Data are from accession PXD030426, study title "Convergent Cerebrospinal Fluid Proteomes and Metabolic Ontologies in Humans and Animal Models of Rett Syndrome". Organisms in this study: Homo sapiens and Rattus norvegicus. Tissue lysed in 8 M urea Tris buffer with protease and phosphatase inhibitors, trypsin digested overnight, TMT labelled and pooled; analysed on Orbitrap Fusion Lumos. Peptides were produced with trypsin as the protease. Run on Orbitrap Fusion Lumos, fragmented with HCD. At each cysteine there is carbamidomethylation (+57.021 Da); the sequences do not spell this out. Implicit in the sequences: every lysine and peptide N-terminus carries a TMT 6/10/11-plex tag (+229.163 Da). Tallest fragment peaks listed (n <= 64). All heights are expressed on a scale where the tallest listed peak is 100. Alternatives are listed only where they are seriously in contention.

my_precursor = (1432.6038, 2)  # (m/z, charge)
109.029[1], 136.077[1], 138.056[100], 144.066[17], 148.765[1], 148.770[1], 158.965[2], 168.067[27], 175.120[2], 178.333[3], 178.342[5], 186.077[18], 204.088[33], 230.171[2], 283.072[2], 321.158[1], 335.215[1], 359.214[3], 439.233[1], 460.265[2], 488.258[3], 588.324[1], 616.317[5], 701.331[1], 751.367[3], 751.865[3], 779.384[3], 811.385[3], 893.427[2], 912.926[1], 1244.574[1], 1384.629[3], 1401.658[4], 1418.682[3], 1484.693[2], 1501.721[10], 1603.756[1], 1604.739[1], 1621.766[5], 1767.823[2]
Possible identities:
#1 EEQYN[Glycan:HexNAc4Hex3Fuc1]STYR at M+1	very likely, 90%
Modified residues: an N-glycan of composition HexNAc4Hex3Fuc1 on N5
Backbone bonds with an ion: 7 of 8
Measured neutral mass: 2863.193 Da (M+1 peak)
Fragment ions:
175.12 y1
439.23 y3
359.21 b1
488.26 b2
616.32 b3
779.38 b4
893.43 b5
1244.57 b8
321.16 y2-NH3
460.27 a2
588.32 a3
138.06 HexNAc fragment
144.07 HexNAc fragment
168.07 HexNAc-2H2O
186.08 HexNAc-H2O
204.09 HexNAc
811.39 Y1^2
912.93 Y2^2
1418.68 Y0
1621.77 Y1
1767.82 Y1+Fuc
136.08 imm Y
230.17 cleaved tag